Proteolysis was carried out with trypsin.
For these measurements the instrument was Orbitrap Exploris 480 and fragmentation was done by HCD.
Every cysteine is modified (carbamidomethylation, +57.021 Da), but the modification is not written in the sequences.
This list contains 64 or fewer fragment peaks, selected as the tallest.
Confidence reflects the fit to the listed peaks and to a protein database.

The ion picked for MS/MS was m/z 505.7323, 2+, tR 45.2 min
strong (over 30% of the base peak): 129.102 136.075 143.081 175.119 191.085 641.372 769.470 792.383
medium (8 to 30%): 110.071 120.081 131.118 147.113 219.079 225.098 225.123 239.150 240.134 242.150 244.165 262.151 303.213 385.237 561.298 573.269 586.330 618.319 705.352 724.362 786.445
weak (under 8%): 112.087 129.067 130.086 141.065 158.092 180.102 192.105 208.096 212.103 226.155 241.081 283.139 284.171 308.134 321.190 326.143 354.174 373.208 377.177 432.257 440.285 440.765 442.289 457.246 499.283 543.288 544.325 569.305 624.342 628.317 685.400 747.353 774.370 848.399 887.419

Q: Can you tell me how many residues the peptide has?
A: Length: 9 residues.

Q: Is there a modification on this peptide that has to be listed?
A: No modifications to list.

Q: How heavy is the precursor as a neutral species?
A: The calculation (m/z − 1.00728) × 2 returns 1009.450 Da.

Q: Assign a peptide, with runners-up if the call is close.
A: SMSSLQDSR [99%]

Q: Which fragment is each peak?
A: {"y1": 175.119, "y2": 262.151, "y3": 377.177, "y5": 618.319, "y6": 705.352, "y7": 792.383, "b2": 219.079, "y1-NH3": 158.092, "y7-H2O": 774.370, "a2": 191.085, "imm. R-NH3": 112.087}

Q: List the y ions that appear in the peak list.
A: y1, y2, y3, y5, y6 and y7.